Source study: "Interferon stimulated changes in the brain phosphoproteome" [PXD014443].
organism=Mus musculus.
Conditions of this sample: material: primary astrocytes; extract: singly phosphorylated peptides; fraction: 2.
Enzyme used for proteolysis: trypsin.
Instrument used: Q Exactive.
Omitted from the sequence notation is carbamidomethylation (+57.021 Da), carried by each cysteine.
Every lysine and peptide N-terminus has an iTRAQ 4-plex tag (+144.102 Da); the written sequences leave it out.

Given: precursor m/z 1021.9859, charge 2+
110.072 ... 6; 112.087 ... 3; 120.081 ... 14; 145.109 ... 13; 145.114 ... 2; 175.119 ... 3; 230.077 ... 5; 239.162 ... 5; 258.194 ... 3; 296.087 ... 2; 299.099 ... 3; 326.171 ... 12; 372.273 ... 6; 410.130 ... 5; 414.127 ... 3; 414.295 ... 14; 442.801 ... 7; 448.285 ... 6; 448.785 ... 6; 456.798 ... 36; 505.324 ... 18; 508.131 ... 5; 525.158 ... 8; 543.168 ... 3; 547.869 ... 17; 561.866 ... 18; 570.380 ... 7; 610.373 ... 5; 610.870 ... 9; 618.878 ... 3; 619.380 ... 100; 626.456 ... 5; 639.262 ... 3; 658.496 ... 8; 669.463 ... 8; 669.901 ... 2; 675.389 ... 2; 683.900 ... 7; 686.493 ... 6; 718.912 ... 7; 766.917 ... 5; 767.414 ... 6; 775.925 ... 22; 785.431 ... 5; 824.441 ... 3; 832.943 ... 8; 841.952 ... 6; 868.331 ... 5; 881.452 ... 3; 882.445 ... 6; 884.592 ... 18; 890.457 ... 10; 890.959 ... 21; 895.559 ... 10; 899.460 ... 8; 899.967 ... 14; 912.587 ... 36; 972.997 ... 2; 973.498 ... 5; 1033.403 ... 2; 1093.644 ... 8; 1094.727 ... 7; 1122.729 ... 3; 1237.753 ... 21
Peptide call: IRKPEPLDES[+79.9663]DNDF
Confidence: 0.99
Alternatives: n/a
Modified residues: phosphorylation on S10
Elemental formula: C80[13C]6H136N21[15N]2O32P
Monoisotopic mass: 2041.9601 Da
Share of listed intensity explained: 64%
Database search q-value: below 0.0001
Taxon: Mus musculus
Observed mass: 2041.957 Da
Order taken from the database: P4-E5, P6-L7, S10-F14
Peaks accounted for:
110.072 ... 6 <?>; 112.087 ... 3 <imm(R-17)>; 120.081 ... 14 <imm(F)>; 145.109 ... 13 <whole tag>; 145.114 ... 2 <?>; 175.119 ... 3 <?>; 230.077 ... 5 <DN internal>; 239.162 ... 5 <?>; 258.194 ... 3 <b1>; 296.087 ... 2 <?>; 299.099 ... 3 <?>; 326.171 ... 12 <PLD internal>; 372.273 ... 6 <?>; 410.130 ... 5 <?>; 414.127 ... 3 <?>; 414.295 ... 14 <b2>; 442.801 ... 7 <?>; 448.285 ... 6 <?>; 448.785 ... 6 <?>; 456.798 ... 36 <?>; 505.324 ... 18 <?>; 508.131 ... 5 <?>; 525.158 ... 8 <LDES[+79.9663] internal>; 543.168 ... 3 <?>; 547.869 ... 17 <?>; 561.866 ... 18 <b7^2>; 570.380 ... 7 <?>; 610.373 ... 5 <b8-18^2>; 610.870 ... 9 <b8-17^2>; 618.878 ... 3 <?>; 619.380 ... 100 <b8^2>; 626.456 ... 5 <?>; 639.262 ... 3 <?>; 658.496 ... 8 <a3>; 669.463 ... 8 <b3-17>; 669.901 ... 2 <?>; 675.389 ... 2 <b9-17^2>; 683.900 ... 7 <b9^2>; 686.493 ... 6 <b3>; 718.912 ... 7 <?>; 766.917 ... 5 <?>; 767.414 ... 6 <?>; 775.925 ... 22 <b11-98^2>; 785.431 ... 5 <?>; 824.441 ... 3 <?>; 832.943 ... 8 <b12-98^2>; 841.952 ... 6 <?>; 868.331 ... 5 <?>; 881.452 ... 3 <?>; 882.445 ... 6 <?>; 884.592 ... 18 <a5>; 890.457 ... 10 <b13-98^2>; 890.959 ... 21 <b13-98^2 M+1>; 895.559 ... 10 <b5-17>; 899.460 ... 8 <?>; 899.967 ... 14 <?>; 912.587 ... 36 <b5>; 972.997 ... 2 <parent-98^2>; 973.498 ... 5 <parent-98^2 M+1>; 1033.403 ... 2 <y9-98>; 1093.644 ... 8 <?>; 1094.727 ... 7 <a7>; 1122.729 ... 3 <b7>; 1237.753 ... 21 <b8>